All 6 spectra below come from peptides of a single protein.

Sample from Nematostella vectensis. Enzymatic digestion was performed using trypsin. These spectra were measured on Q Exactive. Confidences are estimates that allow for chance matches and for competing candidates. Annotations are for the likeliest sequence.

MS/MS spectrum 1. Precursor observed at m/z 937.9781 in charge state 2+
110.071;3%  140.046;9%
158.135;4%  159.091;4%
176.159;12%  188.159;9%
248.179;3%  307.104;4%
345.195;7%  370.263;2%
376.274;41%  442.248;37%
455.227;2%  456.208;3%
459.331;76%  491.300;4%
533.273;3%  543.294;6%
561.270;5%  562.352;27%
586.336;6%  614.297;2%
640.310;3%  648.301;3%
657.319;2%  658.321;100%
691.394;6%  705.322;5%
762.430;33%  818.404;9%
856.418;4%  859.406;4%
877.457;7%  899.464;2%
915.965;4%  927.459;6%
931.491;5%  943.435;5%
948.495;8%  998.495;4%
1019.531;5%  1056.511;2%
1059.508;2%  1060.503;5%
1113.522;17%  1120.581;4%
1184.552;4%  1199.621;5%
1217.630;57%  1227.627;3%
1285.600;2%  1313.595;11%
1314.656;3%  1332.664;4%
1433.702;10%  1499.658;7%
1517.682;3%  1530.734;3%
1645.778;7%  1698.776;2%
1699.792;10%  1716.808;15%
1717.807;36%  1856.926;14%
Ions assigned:
* 376.274 = y1 +K[TMT6plex]
* 562.352 = y2 +W
* 691.394 = y3 +E
* 762.430 = y4 +A
* 877.457 = y5 +D
* 948.495 = y6 +A
* 1019.531 = y7 +A
* 1120.581 = y8 +T
* 1217.630 = y9 +P
* 1332.664 = y10 +D
* 1433.702 = y11 +T
* 442.248 = b2 +[TMT6plex]-PD
* 543.294 = b3 +T
* 658.321 = b4 +D
* 856.418 = b6 +PT
* 927.459 = b7 +A
* 998.495 = b8 +A
* 1113.522 = b9 +D
* 1184.552 = b10 +A
* 1313.595 = b11 +E
* 1199.621 = y9-H2O
* 1314.656 = y10-H2O
* 640.310 = b4-H2O
* 899.464 = a7
* 1285.600 = a11
* 456.208 = PTAAD internal
* 159.091 = Imm-W
Putative peptide: [TMT6plex]-PDTDPTAADAEWK[TMT6plex]
Estimated confidence: 99%

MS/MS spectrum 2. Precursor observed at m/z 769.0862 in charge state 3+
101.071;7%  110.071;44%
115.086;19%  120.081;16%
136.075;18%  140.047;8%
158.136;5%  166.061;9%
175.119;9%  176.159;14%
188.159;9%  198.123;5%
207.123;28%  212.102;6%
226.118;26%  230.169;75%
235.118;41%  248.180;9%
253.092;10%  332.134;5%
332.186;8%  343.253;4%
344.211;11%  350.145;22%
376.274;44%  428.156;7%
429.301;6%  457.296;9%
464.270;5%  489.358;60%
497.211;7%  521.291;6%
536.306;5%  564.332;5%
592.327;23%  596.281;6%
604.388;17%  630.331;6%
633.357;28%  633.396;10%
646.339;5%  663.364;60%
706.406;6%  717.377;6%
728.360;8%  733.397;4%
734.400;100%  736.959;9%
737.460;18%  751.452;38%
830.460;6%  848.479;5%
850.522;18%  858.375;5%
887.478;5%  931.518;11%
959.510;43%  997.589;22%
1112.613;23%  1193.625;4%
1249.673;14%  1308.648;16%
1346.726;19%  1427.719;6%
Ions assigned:
* 376.274 = y1 +K[TMT6plex]
* 489.358 = y2 +L
* 604.388 = y3 +D
* 751.452 = y4 +F
* 850.522 = y5 +V
* 997.589 = y6 +F
* 1112.613 = y7 +D
* 1249.673 = y8 +H
* 1346.726 = y9 +P
* 464.270 = b2 +[TMT6plex]-SF
* 521.291 = b3 +G
* 592.327 = b4 +A
* 663.364 = b5 +A
* 734.400 = b6 +A
* 959.510 = b8 +PQ
* 1193.625 = b10 +PH
* 1308.648 = b11 +D
* 728.360 = b12 2+ +F
* 564.332 = a4
* 706.406 = a6
* 931.518 = a8
* 198.123 = PQ-CO internal
* 207.123 = PH-CO internal
* 226.118 = PQ internal
* 235.118 = PH internal
* 253.092 = HD internal
* 350.145 = PHD internal
* 497.211 = PHDF internal
* 596.281 = PHDFV internal
* 101.071 = Imm-Q
* 110.071 = Imm-H
* 120.081 = Imm-F
* 230.169 = cleaved tag
Putative peptide: [TMT6plex]-SFGAAAPQPHDFVFDLK[TMT6plex]
Estimated confidence: 99%

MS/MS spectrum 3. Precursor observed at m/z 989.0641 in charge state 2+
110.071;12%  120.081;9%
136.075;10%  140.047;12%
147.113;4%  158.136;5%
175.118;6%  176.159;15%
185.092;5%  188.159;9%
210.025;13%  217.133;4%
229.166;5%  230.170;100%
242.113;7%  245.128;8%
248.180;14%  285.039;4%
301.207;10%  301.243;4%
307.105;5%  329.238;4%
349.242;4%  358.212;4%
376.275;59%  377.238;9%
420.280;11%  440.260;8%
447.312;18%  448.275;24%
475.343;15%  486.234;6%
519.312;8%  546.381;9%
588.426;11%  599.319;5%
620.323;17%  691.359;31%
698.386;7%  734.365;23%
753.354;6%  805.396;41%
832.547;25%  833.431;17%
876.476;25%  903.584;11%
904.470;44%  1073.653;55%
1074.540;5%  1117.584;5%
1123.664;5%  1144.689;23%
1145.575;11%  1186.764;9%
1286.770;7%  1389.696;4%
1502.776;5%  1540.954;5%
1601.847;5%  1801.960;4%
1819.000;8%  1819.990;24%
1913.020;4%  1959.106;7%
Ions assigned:
* 447.312 = y2 +K[TMT6plex]A
* 546.381 = y3 +V
* 903.584 = y6 +PFL
* 1144.689 = y9 +PGS
* 377.238 = b1 +[TMT6plex]-F
* 448.275 = b2 +A
* 620.323 = b4 +GD
* 734.365 = b5 +N
* 833.431 = b6 +V
* 1074.540 = b9 +PGS
* 349.242 = a1
* 420.280 = a2
* 242.113 = PGS internal
* 358.212 = PFL internal
* 486.234 = PGSPF internal
* 599.319 = PGSPFL internal
* 120.081 = Imm-F
* 230.170 = cleaved tag
Putative peptide: [TMT6plex]-FAGDNVPGSPFLVK[TMT6plex]A
Estimated confidence: 99%

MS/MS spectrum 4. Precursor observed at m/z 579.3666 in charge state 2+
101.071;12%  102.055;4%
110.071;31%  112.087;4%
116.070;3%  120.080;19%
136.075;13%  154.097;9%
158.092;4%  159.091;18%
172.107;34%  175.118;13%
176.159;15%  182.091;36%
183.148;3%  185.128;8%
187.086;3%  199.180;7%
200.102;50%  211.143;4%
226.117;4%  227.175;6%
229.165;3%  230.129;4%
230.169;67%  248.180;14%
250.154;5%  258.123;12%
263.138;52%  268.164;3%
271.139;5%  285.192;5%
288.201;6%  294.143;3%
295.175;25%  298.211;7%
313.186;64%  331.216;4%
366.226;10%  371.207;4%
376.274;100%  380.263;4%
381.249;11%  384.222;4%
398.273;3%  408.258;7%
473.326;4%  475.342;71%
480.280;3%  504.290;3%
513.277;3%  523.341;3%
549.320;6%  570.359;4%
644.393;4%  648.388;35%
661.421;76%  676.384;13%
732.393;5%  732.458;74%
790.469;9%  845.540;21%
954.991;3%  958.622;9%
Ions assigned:
* 376.274 = y1 +K[TMT6plex]
* 475.342 = y2 +V
* 661.421 = y3 +W
* 732.458 = y4 +A
* 845.540 = y5 +L
* 958.622 = y6 +L
* 200.102 = b2 +QA
* 313.186 = b3 +L
* 644.393 = y3-NH3
* 182.091 = b2-H2O
* 295.175 = b3-H2O
* 408.258 = b4-H2O
* 480.280 = b5-NH3
* 101.071 = a1
* 172.107 = a2
* 285.192 = a3
* 570.359 = precursor-H2O 2+
* 185.128 = AL internal
* 199.180 = LL-CO internal
* 227.175 = LL internal
* 230.129 = AW-CO internal
* 258.123 = AW internal
* 298.211 = ALL internal
* 371.207 = LAW internal
* 159.091 = Imm-W
* 230.169 = cleaved tag
Putative peptide: QALLAWVK[TMT6plex]
Estimated confidence: 99%

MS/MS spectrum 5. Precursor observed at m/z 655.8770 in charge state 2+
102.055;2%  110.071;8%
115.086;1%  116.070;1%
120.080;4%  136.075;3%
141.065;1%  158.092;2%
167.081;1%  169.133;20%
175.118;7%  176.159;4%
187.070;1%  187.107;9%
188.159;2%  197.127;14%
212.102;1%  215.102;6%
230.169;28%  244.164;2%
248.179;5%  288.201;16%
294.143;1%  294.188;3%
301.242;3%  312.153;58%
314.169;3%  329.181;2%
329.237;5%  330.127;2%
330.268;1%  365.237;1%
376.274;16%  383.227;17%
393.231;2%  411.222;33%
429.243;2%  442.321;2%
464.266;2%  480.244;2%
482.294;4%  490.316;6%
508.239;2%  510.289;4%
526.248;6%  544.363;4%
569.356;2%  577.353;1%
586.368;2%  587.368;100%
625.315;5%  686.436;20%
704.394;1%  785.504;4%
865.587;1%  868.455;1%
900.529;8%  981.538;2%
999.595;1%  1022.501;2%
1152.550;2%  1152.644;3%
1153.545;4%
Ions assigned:
* 376.274 = y1 +K[TMT6plex]
* 490.316 = y2 +N
* 587.368 = y3 +P
* 686.436 = y4 +V
* 785.504 = y5 +V
* 900.529 = y6 +D
* 999.595 = y7 +V
* 215.102 = b2 +DV
* 312.153 = b3 +P
* 411.222 = b4 +V
* 526.248 = b5 +D
* 625.315 = b6 +V
* 569.356 = y3-H2O
* 294.143 = b3-H2O
* 508.239 = b5-H2O
* 187.107 = a2
* 383.227 = a4
* 169.133 = VP-CO internal
* 197.127 = VP internal
* 212.102 = PN internal
* 314.169 = VDV internal
* 510.289 = PVDVV internal
* 230.169 = cleaved tag
Putative peptide: DVPVDVVPNK[TMT6plex]
Estimated confidence: 99%

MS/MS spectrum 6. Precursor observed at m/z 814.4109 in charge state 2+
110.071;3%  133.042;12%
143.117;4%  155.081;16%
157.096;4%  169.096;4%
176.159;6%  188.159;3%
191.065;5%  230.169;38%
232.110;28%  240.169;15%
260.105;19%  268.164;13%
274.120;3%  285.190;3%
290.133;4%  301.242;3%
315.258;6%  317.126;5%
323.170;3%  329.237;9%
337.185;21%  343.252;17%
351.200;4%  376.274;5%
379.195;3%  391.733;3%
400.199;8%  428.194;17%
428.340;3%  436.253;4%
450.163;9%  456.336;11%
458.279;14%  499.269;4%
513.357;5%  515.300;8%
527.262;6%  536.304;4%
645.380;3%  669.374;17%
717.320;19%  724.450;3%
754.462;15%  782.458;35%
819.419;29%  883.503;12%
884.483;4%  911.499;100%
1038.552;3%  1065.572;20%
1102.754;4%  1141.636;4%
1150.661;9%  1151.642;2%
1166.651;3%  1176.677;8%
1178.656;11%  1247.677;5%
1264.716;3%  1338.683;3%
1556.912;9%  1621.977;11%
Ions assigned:
* 191.065 = y2 +GD
* 290.133 = y3 +V
* 450.163 = y4 +C[Carbamidomethyl]
* 717.320 = y7 +PGI
* 329.237 = b1 +[TMT6plex]-V
* 458.279 = b2 +E
* 515.300 = b3 +G
* 669.374 = b5 +PG
* 782.458 = b6 +I
* 911.499 = b7 +E
* 1065.572 = b9 +PG
* 1178.656 = b10 +I
* 1338.683 = b11 +C[Carbamidomethyl]
* 301.242 = a1
* 754.462 = a6
* 883.503 = a7
* 1150.661 = a10
* 268.164 = PGI internal
* 317.126 = C[Carbamidomethyl]VG internal
* 428.194 = PGIC[Carbamidomethyl] internal
* 527.262 = PGIC[Carbamidomethyl]V internal
* 133.042 = Imm-C(cam)
* 230.169 = cleaved tag
Putative peptide: [TMT6plex]-VEGPGIEPGIC[Carbamidomethyl]VGD
Estimated confidence: 99%

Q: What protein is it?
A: Calponin-homology (CH) domain-containing protein (NEMVEDRAFT_v1g239614, A7RNL3).